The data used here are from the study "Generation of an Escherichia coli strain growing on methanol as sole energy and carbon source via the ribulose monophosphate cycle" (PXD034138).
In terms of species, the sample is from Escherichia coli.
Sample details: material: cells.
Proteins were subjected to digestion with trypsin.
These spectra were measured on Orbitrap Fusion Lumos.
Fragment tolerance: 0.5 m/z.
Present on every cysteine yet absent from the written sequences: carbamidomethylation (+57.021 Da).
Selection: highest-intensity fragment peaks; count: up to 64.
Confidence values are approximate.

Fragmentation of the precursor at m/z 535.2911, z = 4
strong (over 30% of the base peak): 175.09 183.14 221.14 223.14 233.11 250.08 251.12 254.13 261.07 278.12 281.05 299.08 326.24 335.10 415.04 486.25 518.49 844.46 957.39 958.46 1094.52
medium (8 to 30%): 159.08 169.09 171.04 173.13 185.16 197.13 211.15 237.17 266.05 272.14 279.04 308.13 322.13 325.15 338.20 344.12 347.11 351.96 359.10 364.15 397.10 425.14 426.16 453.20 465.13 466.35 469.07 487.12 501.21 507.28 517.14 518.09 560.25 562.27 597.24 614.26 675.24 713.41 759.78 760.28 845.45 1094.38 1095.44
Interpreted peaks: 175.09 -> y1 +R; 486.25 -> y4 +PVD; 614.26 -> y5 +K; 713.41 -> y6 +V; 844.46 -> y7 +M; 957.39 -> y8 +L; 1094.52 -> y9 +H; 759.78 -> y13++; 507.28 -> y13+++; 278.12 -> b2 +NY; 335.10 -> b3 +G; 272.14 -> y2-H2O; 261.07 -> b2-NH3; 250.08 -> a2; 597.24 -> y10++ or y5-NH3; 487.12 -> y4 iso1; 845.45 -> y7 iso1; 958.46 -> y8 iso1; 1095.44 -> y9 iso1
Best hit: NYGITAPIDVHLMVKPVDR
Chance of being right: 99%
Modifications: none
Molecular formula: C96H156N26O27S
Calculated mass: 2137.1354 Da
Precursor mass error: -0.0 ppm
Matched intensity: 41%
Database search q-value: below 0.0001
Species: Escherichia coli
Measured neutral mass: 2137.135 Da